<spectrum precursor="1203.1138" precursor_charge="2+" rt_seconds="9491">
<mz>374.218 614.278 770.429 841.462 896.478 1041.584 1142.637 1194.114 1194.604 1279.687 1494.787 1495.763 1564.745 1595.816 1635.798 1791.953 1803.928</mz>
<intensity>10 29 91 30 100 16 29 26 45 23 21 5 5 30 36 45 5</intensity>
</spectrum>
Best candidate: VGVNEDPVTGSAHTSLAPLWAQR 90%
Modifications: none
Calculated mass: 2404.2135 Da
Intensity explained: 98%
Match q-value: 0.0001
Protein match: Enzyme (PP_4315, Q88EY5)
Protein's organism: Pseudomonas putida
Neutral mass: 2404.213 Da
Order not shown by the fragments: V1-D6, P7-V8, G10-A12, S15-L16, P18-W20, A21-R23
Peak labels:
mz,ion
374.218,y3
770.429,y6
841.462,y7
1041.584,y9
1142.637,y10
1279.687,y11
1494.787,y14
1595.816,y15
1791.953,y17
896.478,y17^2
614.278,b6
1564.745,b16
1635.798,b17
1194.114,p-H2O^2
1194.604,p-NH3^2

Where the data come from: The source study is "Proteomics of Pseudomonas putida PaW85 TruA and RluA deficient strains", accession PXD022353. Sample origin: Pseudomonas putida KT2440. Recorded for this sample: strain: PaW85 (KT2440 isogenic); material: whole cells; genotype: truA deletion; medium: M9 glucose + casamino acids; time: mid-log phase. For digestion, trypsin was used. Acquisition instrument: LTQ Orbitrap XL.